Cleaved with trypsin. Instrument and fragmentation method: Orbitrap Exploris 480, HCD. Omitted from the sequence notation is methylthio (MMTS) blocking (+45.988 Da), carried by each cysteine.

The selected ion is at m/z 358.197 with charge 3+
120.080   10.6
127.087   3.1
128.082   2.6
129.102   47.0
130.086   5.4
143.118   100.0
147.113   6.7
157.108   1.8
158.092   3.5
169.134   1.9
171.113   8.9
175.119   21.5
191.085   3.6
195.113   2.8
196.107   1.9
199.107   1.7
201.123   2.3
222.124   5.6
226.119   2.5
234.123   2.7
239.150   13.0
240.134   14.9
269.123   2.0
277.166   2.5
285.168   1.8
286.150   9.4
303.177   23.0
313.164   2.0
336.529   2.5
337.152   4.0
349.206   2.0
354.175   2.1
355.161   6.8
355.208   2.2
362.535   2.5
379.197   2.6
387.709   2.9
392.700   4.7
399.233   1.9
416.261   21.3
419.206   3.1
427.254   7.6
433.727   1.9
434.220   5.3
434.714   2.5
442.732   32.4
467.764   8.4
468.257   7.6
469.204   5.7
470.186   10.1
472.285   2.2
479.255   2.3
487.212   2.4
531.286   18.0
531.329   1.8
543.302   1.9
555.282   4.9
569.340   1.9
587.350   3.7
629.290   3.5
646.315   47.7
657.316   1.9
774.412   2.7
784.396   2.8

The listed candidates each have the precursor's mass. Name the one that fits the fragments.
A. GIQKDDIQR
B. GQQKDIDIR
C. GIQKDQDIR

Option A.

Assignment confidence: 99%
Ion assignments: 143.118 = a2, 157.108 = y1-H2O, 158.092 = y1-NH3, 171.113 = b2, 175.119 = y1, 285.168 = y2-H2O, 286.150 = y2-NH3, 303.177 = y2, 379.197 = y6-NH3++, 387.709 = y6++, 399.233 = y3-NH3, 416.261 = y3, 442.732 = y7-H2O++, 487.212 = internal QKDD, 531.286 = y4, 629.290 = y5-NH3, 646.315 = y5, 657.316 = b6, 774.412 = y6